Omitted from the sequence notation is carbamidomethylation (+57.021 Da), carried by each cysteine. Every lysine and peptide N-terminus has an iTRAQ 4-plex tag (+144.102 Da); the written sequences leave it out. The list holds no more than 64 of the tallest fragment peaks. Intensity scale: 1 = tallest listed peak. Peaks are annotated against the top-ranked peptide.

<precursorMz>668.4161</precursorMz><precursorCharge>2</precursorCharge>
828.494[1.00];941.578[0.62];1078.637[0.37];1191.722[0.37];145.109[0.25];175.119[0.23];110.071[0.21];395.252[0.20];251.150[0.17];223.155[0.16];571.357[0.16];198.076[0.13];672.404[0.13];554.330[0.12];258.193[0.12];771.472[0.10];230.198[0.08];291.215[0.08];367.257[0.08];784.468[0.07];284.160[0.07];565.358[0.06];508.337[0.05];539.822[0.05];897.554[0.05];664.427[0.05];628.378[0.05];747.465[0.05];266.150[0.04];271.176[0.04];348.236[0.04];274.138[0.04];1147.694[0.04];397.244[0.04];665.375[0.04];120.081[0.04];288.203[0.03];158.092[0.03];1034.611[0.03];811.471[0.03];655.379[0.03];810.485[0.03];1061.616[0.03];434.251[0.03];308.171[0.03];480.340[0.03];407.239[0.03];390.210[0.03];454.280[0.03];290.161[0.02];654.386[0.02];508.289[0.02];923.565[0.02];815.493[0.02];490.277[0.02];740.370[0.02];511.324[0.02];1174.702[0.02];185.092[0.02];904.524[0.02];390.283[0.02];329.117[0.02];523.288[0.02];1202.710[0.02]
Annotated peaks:
175.12  y1 +R
288.20  y2 +L
571.36  y5 +PSV
672.40  y6 +T
771.47  y7 +V
828.49  y8 +G
941.58  y9 +L
1078.64  y10 +H
539.82  y10^2
258.19  b1 +L
395.25  b2 +H
508.34  b3 +L
565.36  b4 +G
664.43  b5 +V
158.09  y1-NH3
271.18  y2-NH3
554.33  y5-NH3
655.38  y6-NH3
810.49  y8-H2O
811.47  y8-NH3
923.57  y9-H2O
1061.62  y10-NH3
747.47  b6-H2O
230.20  a1
367.26  a2
480.34  a3
185.09  int PS
223.16  int HL-CO
251.15  int HL
266.15  int PSV-H2O
284.16  int PSV
308.17  int HLG
397.24  int PSVL
407.24  int HLGV
110.07  Imm-H
145.11  cleaved tag
Interpretation: LHLGVTPSVLR
Estimated confidence: 99%
Error: +1.5 ppm
Share of listed intensity explained: 78%
Bonds covered: 8 of 10
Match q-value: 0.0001
Protein's organism: Mus musculus
Measured neutral mass: 1334.818 Da
Termini: one end was not made by the enzyme
Stretches of unproven order: P7-V9

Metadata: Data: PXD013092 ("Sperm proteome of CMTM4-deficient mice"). The sample was taken from Mus musculus. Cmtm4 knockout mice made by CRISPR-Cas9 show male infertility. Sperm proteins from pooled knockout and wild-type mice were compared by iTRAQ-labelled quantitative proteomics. Sample details: material: sperm; itraq mix: Cmtm4 knockout and wild type. Enzyme: trypsin. Acquisition was done on Q Exactive.